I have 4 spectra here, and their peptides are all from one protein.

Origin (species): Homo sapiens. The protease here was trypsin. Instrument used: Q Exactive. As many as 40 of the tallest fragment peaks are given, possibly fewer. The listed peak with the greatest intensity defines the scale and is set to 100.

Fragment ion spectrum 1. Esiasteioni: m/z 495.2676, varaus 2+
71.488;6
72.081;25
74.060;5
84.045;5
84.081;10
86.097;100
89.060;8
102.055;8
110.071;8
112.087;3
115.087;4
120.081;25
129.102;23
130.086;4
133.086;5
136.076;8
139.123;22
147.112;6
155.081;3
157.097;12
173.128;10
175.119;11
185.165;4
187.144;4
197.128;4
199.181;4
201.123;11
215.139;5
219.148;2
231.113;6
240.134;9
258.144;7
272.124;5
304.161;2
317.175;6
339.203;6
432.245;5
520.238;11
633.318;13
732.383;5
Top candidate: (carb)-LTVLSEER (85%); alternatively another sequence or form (15%)
Fragment assignments:
Imm-V	72.081
Imm-T	74.060
Imm-E-H2O	84.045
Imm-L/I	86.097
Imm-E	102.055
Imm-R-NH3	112.087
a1	129.102
b1	157.097
internal-TV-CO	173.128
y1	175.119
internal-TV	201.123
b2-H2O	240.134
b2	258.144
y2	304.161
b3-H2O	339.203
y4	520.238
y5	633.318
y6	732.383

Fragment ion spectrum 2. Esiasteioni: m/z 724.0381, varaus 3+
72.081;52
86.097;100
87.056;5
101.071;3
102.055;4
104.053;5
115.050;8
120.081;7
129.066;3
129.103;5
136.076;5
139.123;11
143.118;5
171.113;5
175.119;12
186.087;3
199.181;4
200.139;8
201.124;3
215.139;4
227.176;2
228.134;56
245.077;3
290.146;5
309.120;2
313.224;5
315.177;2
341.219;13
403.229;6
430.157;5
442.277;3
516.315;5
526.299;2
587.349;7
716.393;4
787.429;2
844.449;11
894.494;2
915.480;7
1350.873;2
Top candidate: (carb)-ALINADELASDVAGAEALLDR (90%)
Fragment assignments:
Imm-V	72.081
Imm-L/I	86.097
a1	87.056
internal-AG-CO	101.071
Imm-E	102.055
b1	115.050
internal-AG	129.066
internal-VA-CO	143.118
internal-VA	171.113
y1	175.119
internal-NA	186.087
internal-LI-CO	199.181
a2	200.139
internal-LI	227.176
b2	228.134
internal-DE	245.077
y2	290.146
a3	313.224
b3	341.219
y3	403.229
internal-NADE	430.157
y4	516.315
b5	526.299
y5	587.349
y6	716.393
y7	787.429
y8	844.449
y9	915.480

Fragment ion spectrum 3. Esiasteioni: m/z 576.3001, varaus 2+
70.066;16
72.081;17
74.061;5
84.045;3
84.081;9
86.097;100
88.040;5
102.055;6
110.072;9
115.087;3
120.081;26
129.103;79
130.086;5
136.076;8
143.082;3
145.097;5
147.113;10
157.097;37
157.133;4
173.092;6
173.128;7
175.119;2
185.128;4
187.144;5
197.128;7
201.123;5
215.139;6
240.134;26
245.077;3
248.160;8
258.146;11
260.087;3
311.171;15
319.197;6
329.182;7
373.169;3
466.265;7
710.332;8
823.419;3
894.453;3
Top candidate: (carb)-ITALDEFATK (90%)
Fragment assignments:
Imm-T	74.061
Imm-E-H2O	84.045
Imm-K-NH3	84.081
Imm-L/I	86.097
Imm-D	88.040
Imm-E	102.055
Imm-F	120.081
a1	129.103
y1-NH3	130.086
internal-TA-CO	145.097
y1	147.113
b1	157.097
internal-AL-CO	157.133
internal-TA	173.092
internal-AL	185.128
b2-H2O	240.134
internal-DE	245.077
y2	248.160
b2	258.146
b3-H2O	311.171
y3	319.197
b3	329.182
y4	466.265
y6	710.332
y7	823.419
y8	894.453

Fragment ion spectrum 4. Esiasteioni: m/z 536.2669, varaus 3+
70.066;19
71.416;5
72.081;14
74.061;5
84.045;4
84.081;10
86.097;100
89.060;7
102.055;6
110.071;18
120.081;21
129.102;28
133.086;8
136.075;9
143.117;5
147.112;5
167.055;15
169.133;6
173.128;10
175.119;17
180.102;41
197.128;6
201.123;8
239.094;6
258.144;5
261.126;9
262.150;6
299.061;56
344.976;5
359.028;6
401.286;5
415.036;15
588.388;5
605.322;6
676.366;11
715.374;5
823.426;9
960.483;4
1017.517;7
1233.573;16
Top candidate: LM(ox)ISEGHFASETIR (99%)
Fragment assignments:
Imm-T	74.061
Imm-E-H2O	84.045
Imm-L/I	86.097
Imm-E	102.055
Imm-H	110.071
Imm-F	120.081
y1	175.119
b2-CH4SO	197.128
b2	261.126
y5	605.322
y6	676.366
y7	823.426
y8	960.483
y9	1017.517
y11	1233.573

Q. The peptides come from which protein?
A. Spectrin alpha chain, non-erythrocytic 1 (SPTAN1, Q13813).